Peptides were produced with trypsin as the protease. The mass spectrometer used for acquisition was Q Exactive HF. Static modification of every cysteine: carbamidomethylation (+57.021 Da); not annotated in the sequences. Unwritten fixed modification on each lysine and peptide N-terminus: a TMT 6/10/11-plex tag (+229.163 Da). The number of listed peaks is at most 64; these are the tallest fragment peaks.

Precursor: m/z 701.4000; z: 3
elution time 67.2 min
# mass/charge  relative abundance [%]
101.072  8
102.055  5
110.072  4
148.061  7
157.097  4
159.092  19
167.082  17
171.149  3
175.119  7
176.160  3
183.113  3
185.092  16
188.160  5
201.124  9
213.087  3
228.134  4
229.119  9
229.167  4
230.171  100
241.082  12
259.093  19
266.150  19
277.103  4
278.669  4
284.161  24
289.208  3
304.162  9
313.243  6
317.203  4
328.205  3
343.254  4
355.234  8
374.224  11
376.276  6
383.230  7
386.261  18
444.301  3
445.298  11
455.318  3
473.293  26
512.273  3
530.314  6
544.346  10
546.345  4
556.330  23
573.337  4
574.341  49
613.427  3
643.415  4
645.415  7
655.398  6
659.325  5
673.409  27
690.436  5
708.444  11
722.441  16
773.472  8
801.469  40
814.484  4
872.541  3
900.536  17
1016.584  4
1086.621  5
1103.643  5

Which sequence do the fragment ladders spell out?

Given a precursor m/z of 701.4000 and a charge of 3+, the neutral mass equals 2101.178 Da.

In the y series, reading runs from the C-terminus and begins at water plus a proton (19.018):
y1 148.061: +129.043 = E
y2 277.103: +129.042 = E
y(n) 659.325: +382.222 = an unresolved gap
y(n) 1016.584: +357.259 = K(+229.16)
Subtract the last y ion from the whole peptide (MH+): 1085.60 = an unresolved gap

The b-ion series, read from the N-terminus, with a start of 1.007 (one proton):
b1 317.203: +316.196 = S with the terminal +229.16
b2 374.224: +57.021 = G
b3 473.293: +99.069 = V
b4 574.341: +101.048 = T
b5 673.409: +99.068 = V
b6 801.469: +128.060 = Q
b7 900.536: +99.067 = V
b8 1086.621: +186.085 = W

Putting the steps together: SGVTVQVWK[382.222 Da]EE. This is not a full sequence.

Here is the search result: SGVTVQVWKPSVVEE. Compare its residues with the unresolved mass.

- PSVV: calculated 382.222, observed 382.222
The whole peptide comes to 2101.183 Da, against 2101.178 measured.

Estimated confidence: very likely, 90%
Fragment assignments:
101.072,Q immonium
102.055,E immonium
148.061,y1
157.097,internal-GV
159.092,W immonium
167.082,internal-PS-H2O
183.113,internal-VT-H2O
185.092,internal-PS
201.124,internal-VT
228.134,internal-VQ
229.119,internal-VE
230.171,whole tag
259.093,y2-H2O
266.150,internal-PSV-H2O
277.103,y2
284.161,internal-PSV
289.208,a1
317.203,b1
374.224,b2
383.230,internal-PSVV
445.298,a3
455.318,internal-KP
473.293,b3
512.273,internal-PSVVE
544.346,internal-WK
546.345,a4
556.330,b4-H2O
574.341,b4
643.415,internal-VWK
645.415,a5
655.398,b5-H2O
659.325,y6
673.409,b5
722.441,b9^2
773.472,a6
801.469,b6
814.484,b11^2
872.541,a7
900.536,b7
1016.584,y7
1086.621,b8